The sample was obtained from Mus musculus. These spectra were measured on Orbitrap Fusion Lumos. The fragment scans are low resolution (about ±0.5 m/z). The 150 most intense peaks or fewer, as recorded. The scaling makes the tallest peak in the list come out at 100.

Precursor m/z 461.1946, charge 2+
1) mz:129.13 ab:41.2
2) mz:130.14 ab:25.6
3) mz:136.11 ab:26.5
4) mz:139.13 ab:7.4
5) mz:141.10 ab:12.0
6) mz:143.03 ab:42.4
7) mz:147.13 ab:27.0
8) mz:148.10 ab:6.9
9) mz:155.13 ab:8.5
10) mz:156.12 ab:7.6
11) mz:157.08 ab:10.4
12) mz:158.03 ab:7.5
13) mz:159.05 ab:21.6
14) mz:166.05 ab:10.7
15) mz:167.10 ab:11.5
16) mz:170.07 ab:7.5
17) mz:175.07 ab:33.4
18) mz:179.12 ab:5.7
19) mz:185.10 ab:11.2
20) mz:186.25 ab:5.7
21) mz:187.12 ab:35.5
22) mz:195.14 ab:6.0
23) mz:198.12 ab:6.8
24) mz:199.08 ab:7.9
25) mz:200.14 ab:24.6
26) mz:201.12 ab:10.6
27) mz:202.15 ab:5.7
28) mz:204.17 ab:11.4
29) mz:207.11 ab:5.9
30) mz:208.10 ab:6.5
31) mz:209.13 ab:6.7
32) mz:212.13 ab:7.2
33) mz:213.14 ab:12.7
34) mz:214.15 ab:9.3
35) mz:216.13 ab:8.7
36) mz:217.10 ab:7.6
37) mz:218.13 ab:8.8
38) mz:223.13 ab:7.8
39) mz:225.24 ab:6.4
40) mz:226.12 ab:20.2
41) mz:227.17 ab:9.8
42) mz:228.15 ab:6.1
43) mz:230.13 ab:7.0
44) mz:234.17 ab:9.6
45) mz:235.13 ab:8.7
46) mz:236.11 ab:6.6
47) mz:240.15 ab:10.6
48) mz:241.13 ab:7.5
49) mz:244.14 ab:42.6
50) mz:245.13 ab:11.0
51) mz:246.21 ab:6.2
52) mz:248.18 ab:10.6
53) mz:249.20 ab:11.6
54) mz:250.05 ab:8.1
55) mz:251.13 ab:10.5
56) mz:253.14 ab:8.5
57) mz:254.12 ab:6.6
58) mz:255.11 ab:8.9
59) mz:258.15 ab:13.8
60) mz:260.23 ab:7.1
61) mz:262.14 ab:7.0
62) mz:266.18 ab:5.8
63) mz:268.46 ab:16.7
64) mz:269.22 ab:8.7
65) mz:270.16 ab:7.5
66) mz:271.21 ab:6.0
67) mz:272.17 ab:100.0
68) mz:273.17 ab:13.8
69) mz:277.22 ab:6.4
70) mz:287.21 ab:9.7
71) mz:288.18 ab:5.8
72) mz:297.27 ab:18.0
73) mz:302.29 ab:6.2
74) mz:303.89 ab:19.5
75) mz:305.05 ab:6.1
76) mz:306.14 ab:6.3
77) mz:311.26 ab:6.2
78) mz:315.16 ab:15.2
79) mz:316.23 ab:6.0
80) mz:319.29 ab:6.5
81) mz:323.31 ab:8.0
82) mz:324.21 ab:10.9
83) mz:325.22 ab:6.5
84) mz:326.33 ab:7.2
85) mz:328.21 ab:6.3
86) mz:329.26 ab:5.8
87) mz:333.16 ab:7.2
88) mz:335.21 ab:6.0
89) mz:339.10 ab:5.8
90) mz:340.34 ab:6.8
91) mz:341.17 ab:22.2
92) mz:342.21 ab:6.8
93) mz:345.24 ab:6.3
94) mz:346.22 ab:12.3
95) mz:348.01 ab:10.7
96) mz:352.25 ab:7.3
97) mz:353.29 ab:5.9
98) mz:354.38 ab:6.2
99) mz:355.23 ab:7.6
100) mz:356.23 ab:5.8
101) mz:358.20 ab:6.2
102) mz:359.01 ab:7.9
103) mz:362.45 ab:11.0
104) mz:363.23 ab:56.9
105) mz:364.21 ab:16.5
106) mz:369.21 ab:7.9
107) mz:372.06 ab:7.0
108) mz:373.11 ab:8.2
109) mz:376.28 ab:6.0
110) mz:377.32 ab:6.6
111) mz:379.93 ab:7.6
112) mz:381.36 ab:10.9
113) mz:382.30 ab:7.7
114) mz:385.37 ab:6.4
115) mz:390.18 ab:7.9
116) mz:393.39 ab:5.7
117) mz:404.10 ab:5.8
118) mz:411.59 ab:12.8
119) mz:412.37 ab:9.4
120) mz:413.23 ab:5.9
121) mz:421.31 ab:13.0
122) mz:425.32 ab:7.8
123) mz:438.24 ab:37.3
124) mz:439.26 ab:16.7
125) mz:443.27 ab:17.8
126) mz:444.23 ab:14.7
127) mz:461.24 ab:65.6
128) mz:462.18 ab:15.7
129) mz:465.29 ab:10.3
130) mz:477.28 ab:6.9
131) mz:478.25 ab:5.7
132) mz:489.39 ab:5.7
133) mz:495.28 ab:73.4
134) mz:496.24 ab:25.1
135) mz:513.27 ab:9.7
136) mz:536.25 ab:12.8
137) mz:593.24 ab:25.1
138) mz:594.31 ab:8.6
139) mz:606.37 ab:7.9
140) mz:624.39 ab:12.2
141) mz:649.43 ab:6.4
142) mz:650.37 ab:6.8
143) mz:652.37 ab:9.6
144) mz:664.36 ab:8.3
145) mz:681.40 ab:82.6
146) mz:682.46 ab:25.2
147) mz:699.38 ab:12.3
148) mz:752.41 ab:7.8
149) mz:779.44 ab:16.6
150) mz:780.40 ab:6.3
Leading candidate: AAGEGPS(+79.97)PR
Estimated probability: 0.65
Alternatives: AAGEPGS(+79.97)PR - 0.20
Precursor neutral mass: 920.375 Da
Matched peaks (first sequence):
272.17  y2
681.40  y7-H3PO4
495.28  y5-H3PO4
143.03  b2
438.24  y4-H3PO4
175.07  y1
682.46  y7-H3PO4 iso1
496.24  y5-H3PO4 iso1
593.24  y5
200.14  b3
341.17  y3-H3PO4
297.27  y5^2
779.44  y7
536.25  y4
624.39  y6-H3PO4
157.08  y1-H2O
255.11  y2-NH3
594.31  y5 iso1
752.41  y8-H3PO4
780.40  y7 iso1